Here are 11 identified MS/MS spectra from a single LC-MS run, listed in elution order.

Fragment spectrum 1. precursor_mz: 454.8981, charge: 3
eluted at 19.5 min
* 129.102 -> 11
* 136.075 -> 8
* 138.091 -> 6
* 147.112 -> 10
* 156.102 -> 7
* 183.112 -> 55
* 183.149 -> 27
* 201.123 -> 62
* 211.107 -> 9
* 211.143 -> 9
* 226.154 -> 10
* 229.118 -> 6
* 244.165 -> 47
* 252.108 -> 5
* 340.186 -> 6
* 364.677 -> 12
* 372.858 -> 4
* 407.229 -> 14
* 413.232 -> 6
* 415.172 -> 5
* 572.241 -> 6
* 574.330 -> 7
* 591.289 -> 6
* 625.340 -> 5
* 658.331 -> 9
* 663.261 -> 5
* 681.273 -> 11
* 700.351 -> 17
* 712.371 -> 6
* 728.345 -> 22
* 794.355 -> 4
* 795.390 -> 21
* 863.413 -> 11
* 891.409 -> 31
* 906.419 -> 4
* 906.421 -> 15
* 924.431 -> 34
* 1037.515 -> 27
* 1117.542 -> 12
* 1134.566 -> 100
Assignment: EVPIEHNHYPK, 99%
Molecular formula: C62H91N17O18 | Theoretical neutral mass: 1361.6728 Da | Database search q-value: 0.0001
Marked peaks:
| m/z | ion |
|---|---|
| 147.112 | y1 |
| 244.165 | y2 |
| 407.229 | y3 |
| 658.331 | y5 |
| 795.390 | y6 |
| 924.431 | y7 |
| 1037.515 | y8 |
| 1134.566 | y9 |
| 229.118 | b2 |
| 129.102 | y1-H2O |
| 226.154 | y2-H2O |
| 906.421 | y7-H2O |
| 1117.542 | y9-NH3 |
| 211.107 | b2-H2O |
| 201.123 | a2 |
| 183.149 | int PI-CO |
| 211.143 | int PI |
| 252.108 | int HN |
| 340.186 | int PIE |
| 415.172 | int NHY |
| 591.289 | int PIEHN |
| 728.345 | int PIEHNH |
| 136.075 | immonium Y |

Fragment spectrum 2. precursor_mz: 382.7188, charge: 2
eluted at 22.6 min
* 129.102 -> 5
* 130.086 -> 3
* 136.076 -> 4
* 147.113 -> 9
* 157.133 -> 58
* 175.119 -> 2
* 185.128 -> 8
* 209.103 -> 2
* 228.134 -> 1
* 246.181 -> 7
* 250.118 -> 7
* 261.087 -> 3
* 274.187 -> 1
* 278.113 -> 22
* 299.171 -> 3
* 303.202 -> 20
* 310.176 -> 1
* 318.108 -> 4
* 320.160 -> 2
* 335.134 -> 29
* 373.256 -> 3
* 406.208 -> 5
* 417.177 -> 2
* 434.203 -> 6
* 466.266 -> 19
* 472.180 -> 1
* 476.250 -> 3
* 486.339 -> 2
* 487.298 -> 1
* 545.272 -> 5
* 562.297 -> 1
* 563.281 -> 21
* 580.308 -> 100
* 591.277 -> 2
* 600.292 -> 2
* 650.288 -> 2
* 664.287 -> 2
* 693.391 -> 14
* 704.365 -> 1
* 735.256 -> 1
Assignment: AINYGVK, 99%
Molecular formula: C35H57N9O10 | Theoretical neutral mass: 763.4228 Da | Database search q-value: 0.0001
Marked peaks:
| m/z | ion |
|---|---|
| 147.113 | y1 |
| 246.181 | y2 |
| 303.202 | y3 |
| 466.266 | y4 |
| 580.308 | y5 |
| 693.391 | y6 |
| 185.128 | b2 |
| 299.171 | b3 |
| 129.102 | y1-H2O |
| 130.086 | y1-NH3 |
| 563.281 | y5-NH3 |
| 157.133 | a2 |
| 228.134 | int IN |
| 250.118 | int NY-CO |
| 278.113 | int NY |
| 320.160 | int YGV |
| 335.134 | int NYG |
| 434.203 | int NYGV |
| 136.076 | immonium Y |

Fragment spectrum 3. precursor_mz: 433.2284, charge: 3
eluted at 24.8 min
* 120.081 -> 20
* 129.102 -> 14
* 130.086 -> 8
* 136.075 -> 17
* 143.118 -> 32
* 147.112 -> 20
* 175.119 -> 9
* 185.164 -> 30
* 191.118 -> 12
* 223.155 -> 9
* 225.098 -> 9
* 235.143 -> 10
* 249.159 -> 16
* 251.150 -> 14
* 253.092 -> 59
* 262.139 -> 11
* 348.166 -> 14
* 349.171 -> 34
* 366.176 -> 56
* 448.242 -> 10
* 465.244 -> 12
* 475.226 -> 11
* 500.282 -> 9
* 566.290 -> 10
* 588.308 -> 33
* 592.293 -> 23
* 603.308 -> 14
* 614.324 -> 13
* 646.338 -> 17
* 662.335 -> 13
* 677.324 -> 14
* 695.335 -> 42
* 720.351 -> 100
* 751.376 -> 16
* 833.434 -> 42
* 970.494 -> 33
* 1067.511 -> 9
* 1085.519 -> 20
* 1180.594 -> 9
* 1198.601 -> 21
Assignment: VIDHIGAGSVSDK, 99%
Molecular formula: C55H92N16O20 | Theoretical neutral mass: 1296.6674 Da | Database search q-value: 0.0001 | Organism: Staphylococcus aureus
Marked peaks:
| m/z | ion |
|---|---|
| 147.112 | y1 |
| 262.139 | y2 |
| 349.171 | y3 |
| 448.242 | y4 |
| 592.293 | y6 |
| 720.351 | y8 |
| 833.434 | y9 |
| 970.494 | y10 |
| 1085.519 | y11 |
| 1198.601 | y12 |
| 465.244 | b4 |
| 129.102 | y1-H2O |
| 130.086 | y1-NH3 |
| 1067.511 | y11-H2O |
| 1180.594 | y12-H2O |
| 185.164 | a2 |
| 223.155 | int HI-CO |
| 225.098 | int DH-CO |
| 251.150 | int HI |
| 253.092 | int DH |
| 366.176 | int IDH |

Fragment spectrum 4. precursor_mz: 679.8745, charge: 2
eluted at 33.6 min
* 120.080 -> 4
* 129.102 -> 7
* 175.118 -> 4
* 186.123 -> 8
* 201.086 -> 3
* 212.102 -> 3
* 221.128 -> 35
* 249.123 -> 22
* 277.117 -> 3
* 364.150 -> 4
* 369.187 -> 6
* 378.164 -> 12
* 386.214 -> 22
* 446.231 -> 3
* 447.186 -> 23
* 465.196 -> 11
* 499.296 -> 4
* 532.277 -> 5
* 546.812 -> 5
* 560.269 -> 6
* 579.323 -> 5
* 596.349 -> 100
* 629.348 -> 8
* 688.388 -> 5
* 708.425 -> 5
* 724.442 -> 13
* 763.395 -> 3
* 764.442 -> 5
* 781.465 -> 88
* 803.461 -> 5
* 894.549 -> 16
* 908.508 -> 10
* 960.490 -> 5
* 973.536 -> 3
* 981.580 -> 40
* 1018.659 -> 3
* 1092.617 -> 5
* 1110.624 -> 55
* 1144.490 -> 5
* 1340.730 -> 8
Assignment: TFESIGKPLPNR, 99%
Molecular formula: C61H99N17O18 | Theoretical neutral mass: 1357.7354 Da | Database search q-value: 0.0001
Marked peaks:
| m/z | ion |
|---|---|
| 175.118 | y1 |
| 386.214 | y3 |
| 499.296 | y4 |
| 596.349 | y5 |
| 724.442 | y6 |
| 781.465 | y7 |
| 894.549 | y8 |
| 981.580 | y9 |
| 1110.624 | y10 |
| 629.348 | y11++ |
| 249.123 | b2 |
| 378.164 | b3 |
| 465.196 | b4 |
| 763.395 | b7 |
| 973.536 | b9 |
| 369.187 | y3-NH3 |
| 579.323 | y5-NH3 |
| 764.442 | y7-NH3 |
| 1092.617 | y10-H2O |
| 546.812 | y10-H2O++ |
| 447.186 | b4-H2O |
| 560.269 | b5-H2O |
| 221.128 | a2 |
| 186.123 | int GK |
| 212.102 | int PN |
| 277.117 | int FE |
| 364.150 | int FES |
| 120.080 | immonium F |

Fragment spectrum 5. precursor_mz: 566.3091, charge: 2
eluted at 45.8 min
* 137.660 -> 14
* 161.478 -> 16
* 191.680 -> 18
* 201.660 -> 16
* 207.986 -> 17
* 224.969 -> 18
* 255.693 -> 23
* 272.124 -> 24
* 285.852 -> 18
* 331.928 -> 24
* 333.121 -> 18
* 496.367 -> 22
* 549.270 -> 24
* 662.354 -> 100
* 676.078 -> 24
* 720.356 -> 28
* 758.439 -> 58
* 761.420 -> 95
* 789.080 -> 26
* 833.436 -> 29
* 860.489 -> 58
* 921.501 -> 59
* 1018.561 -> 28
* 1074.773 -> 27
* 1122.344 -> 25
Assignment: AAEVVLEAAMK, 90%
Molecular formula: C49H86N12O16S | Theoretical neutral mass: 1130.6005 Da | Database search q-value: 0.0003
Marked peaks:
| m/z | ion |
|---|---|
| 549.270 | y5 |
| 662.354 | y6 |
| 761.420 | y7 |
| 860.489 | y8 |
| 272.124 | b3 |

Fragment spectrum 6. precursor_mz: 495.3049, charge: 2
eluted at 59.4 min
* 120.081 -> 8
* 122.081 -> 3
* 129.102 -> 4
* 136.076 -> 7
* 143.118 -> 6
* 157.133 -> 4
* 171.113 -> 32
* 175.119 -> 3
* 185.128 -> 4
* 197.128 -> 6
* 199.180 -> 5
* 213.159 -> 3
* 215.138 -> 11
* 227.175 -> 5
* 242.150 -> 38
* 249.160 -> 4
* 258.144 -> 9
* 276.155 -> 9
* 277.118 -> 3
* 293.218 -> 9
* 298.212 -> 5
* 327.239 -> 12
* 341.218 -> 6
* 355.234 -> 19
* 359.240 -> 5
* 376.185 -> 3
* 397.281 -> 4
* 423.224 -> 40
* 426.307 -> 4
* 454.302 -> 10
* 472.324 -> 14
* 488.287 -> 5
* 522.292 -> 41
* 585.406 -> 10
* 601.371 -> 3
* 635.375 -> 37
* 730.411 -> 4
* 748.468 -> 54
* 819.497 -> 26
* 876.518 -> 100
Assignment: IGALIVFEK, 99%
Molecular formula: C48H80N10O12 | Theoretical neutral mass: 988.5957 Da | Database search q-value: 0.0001
Marked peaks:
| m/z | ion |
|---|---|
| 276.155 | y2 |
| 423.224 | y3 |
| 522.292 | y4 |
| 635.375 | y5 |
| 819.497 | y7 |
| 876.518 | y8 |
| 171.113 | b2 |
| 242.150 | b3 |
| 355.234 | b4 |
| 129.102 | y1-H2O |
| 258.144 | y2-H2O |
| 143.118 | a2 |
| 327.239 | a4 |
| 157.133 | int AL-CO |
| 185.128 | int AL |
| 199.180 | int LI-CO |
| 213.159 | int IV |
| 227.175 | int LI |
| 277.118 | int FE |
| 298.212 | int ALI |
| 376.185 | int VFE |
| 397.281 | int ALIV |
| 120.081 | immonium F |

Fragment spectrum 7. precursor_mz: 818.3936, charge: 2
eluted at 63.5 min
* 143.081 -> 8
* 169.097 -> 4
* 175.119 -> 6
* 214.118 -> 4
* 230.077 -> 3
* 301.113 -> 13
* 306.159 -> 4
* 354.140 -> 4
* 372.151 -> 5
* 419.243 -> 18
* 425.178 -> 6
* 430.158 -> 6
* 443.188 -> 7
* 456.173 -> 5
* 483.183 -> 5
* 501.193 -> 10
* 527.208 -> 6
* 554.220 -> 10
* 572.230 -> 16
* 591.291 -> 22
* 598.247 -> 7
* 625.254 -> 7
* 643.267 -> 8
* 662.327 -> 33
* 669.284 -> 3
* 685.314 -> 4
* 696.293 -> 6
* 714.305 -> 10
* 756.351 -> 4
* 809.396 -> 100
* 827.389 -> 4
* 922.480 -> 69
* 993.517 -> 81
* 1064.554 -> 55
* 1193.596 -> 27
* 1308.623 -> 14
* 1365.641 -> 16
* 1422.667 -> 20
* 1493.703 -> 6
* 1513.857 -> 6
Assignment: AAAGGDEAAIFAGDLMR, 99%
Molecular formula: C69H110N20O24S | Theoretical neutral mass: 1634.7723 Da | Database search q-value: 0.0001 | Organism: Staphylococcus aureus
Marked peaks:
| m/z | ion |
|---|---|
| 175.119 | y1 |
| 306.159 | y2 |
| 419.243 | y3 |
| 591.291 | y5 |
| 662.327 | y6 |
| 809.396 | y7 |
| 922.480 | y8 |
| 993.517 | y9 |
| 1064.554 | y10 |
| 1193.596 | y11 |
| 1308.623 | y12 |
| 1365.641 | y13 |
| 1422.667 | y14 |
| 1493.703 | y15 |
| 143.081 | b2 |
| 214.118 | b3 |
| 443.188 | b6 |
| 572.230 | b7 |
| 643.267 | b8 |
| 714.305 | b9 |
| 827.389 | b10 |
| 425.178 | b6-H2O |
| 554.220 | b7-H2O |
| 625.254 | b8-H2O |
| 696.293 | b9-H2O |
| 230.077 | int GGD |
| 301.113 | int AGGD |

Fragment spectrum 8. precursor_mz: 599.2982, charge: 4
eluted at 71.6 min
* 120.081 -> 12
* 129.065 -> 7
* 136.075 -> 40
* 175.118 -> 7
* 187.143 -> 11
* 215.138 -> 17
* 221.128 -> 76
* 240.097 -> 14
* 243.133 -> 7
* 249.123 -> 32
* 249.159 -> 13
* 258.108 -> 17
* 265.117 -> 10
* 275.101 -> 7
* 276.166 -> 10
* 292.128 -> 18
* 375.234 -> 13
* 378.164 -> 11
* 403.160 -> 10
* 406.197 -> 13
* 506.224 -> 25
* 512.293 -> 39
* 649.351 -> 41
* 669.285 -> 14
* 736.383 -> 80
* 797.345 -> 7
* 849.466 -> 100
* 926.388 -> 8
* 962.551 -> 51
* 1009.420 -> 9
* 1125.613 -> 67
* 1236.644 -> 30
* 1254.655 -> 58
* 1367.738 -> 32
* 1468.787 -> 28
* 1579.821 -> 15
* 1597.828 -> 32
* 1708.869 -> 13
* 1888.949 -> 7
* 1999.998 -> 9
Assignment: TFEQYQETLEYILSHHVTR, 99%
Molecular formula: C108H160N28O34 | Theoretical neutral mass: 2393.1652 Da | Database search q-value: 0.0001 | Organism: Staphylococcus aureus
Marked peaks:
| m/z | ion |
|---|---|
| 175.118 | y1 |
| 276.166 | y2 |
| 375.234 | y3 |
| 512.293 | y4 |
| 649.351 | y5 |
| 736.383 | y6 |
| 849.466 | y7 |
| 962.551 | y8 |
| 1125.613 | y9 |
| 1254.655 | y10 |
| 1367.738 | y11 |
| 1468.787 | y12 |
| 1597.828 | y13 |
| 1888.949 | y15 |
| 249.123 | b2 |
| 378.164 | b3 |
| 506.224 | b4 |
| 669.285 | b5 |
| 797.345 | b6 |
| 926.388 | b7 |
| 1236.644 | y10-H2O |
| 1579.821 | y13-H2O |
| 1708.869 | y14-NH3 |
| 1999.998 | y16-NH3 |
| 1009.420 | b8-H2O |
| 221.128 | a2 |
| 187.143 | int TL-CO |
| 215.138 | int TL |
| 240.097 | int EQ-H2O |
| 243.133 | int LE |
| 258.108 | int EQ |
| 292.128 | int QY |
| 406.197 | int LEY |
| 120.081 | immonium F |
| 136.075 | immonium Y |

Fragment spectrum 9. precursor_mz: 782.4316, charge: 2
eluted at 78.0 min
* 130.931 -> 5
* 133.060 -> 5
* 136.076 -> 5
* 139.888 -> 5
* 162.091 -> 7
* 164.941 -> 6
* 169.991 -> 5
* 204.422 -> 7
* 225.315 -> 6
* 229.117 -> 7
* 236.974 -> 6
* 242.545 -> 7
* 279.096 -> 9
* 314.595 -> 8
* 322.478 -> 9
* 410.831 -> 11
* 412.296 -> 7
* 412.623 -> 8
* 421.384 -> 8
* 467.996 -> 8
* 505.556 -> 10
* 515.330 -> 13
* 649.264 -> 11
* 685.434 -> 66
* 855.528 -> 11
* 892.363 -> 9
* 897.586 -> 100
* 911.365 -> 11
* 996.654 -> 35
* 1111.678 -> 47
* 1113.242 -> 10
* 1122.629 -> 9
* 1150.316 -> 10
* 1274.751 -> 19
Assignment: MGTYDVIVGINLLR, 90%
Molecular formula: C70H118N18O20S | Theoretical neutral mass: 1562.8490 Da | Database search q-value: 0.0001 | Organism: Staphylococcus aureus
Marked peaks:
| m/z | ion |
|---|---|
| 515.330 | y4 |
| 685.434 | y6 |
| 897.586 | y8 |
| 996.654 | y9 |
| 1111.678 | y10 |
| 1274.751 | y11 |
| 649.264 | b6-H2O |
| 279.096 | int YD |
| 136.076 | immonium Y |

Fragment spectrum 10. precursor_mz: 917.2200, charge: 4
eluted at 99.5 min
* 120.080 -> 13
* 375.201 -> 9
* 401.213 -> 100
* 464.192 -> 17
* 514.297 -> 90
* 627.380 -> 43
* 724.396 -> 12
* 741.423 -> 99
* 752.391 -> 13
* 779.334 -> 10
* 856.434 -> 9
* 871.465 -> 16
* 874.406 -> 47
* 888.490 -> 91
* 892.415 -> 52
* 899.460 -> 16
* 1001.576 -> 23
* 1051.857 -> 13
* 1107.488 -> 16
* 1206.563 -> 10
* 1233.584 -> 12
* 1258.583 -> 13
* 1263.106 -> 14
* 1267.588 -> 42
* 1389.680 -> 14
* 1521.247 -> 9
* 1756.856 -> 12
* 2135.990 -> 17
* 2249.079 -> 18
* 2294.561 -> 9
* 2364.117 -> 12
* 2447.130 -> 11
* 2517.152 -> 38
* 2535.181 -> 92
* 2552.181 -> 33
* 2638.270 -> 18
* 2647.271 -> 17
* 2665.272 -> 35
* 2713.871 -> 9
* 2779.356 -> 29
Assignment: YYHLDSIPVGDFSLYDHILDTSLLFNIIPER, 90%
Molecular formula: C172H253N39O50 | Theoretical neutral mass: 3664.8454 Da | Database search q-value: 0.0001 | Organism: Staphylococcus aureus
Marked peaks:
| m/z | ion |
|---|---|
| 401.213 | y3 |
| 514.297 | y4 |
| 627.380 | y5 |
| 741.423 | y6 |
| 888.490 | y7 |
| 1001.576 | y8 |
| 464.192 | b3 |
| 779.334 | b6 |
| 892.415 | b7 |
| 2135.990 | b18 |
| 2249.079 | b19 |
| 2364.117 | b20 |
| 2552.181 | b22 |
| 2665.272 | b23 |
| 1389.680 | b24++ |
| 724.396 | y6-NH3 |
| 871.465 | y7-NH3 |
| 874.406 | b7-H2O |
| 2447.130 | b21-H2O |
| 1267.588 | b22-H2O++ |
| 2647.271 | b23-H2O |
| 375.201 | int LFN |
| 120.080 | immonium F |

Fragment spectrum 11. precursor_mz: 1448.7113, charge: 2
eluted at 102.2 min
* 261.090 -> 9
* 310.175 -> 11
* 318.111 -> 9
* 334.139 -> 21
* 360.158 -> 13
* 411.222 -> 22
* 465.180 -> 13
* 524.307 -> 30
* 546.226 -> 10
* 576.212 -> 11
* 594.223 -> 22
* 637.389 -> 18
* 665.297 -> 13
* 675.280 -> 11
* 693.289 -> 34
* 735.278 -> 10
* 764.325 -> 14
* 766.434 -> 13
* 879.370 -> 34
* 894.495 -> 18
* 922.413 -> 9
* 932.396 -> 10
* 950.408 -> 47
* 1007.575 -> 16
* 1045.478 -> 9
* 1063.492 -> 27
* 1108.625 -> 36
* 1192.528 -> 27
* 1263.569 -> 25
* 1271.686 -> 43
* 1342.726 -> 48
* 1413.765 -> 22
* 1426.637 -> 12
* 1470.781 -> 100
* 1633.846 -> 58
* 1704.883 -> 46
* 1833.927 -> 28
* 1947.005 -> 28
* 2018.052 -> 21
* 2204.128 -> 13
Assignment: FGEMEVWALEAYGAAYTLQEILTYK, 99%
Molecular formula: C136H198N28O40S | Theoretical neutral mass: 2895.4041 Da | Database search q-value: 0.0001 | Organism: Staphylococcus aureus
Marked peaks:
| m/z | ion |
|---|---|
| 310.175 | y2 |
| 411.222 | y3 |
| 524.307 | y4 |
| 637.389 | y5 |
| 766.434 | y6 |
| 894.495 | y7 |
| 1007.575 | y8 |
| 1108.625 | y9 |
| 1271.686 | y10 |
| 1342.726 | y11 |
| 1413.765 | y12 |
| 1470.781 | y13 |
| 1633.846 | y14 |
| 1704.883 | y15 |
| 1833.927 | y16 |
| 1947.005 | y17 |
| 2018.052 | y18 |
| 2204.128 | y19 |
| 334.139 | b3 |
| 465.180 | b4 |
| 594.223 | b5 |
| 693.289 | b6 |
| 879.370 | b7 |
| 950.408 | b8 |
| 1063.492 | b9 |
| 1192.528 | b10 |
| 1263.569 | b11 |
| 1426.637 | b12 |
| 576.212 | b5-H2O |
| 675.280 | b6-H2O |
| 932.396 | b8-H2O |
| 1045.478 | b9-H2O |
| 665.297 | a6 |
| 922.413 | a8 |
| 261.090 | int EM |
| 318.111 | int GEM |
| 360.158 | int MEV |

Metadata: The sample originates from Staphylococcus aureus. Recorded for this sample: extract: insoluble protein fraction, trypsin digest. Protease: trypsin. The peptides were measured on Q Exactive.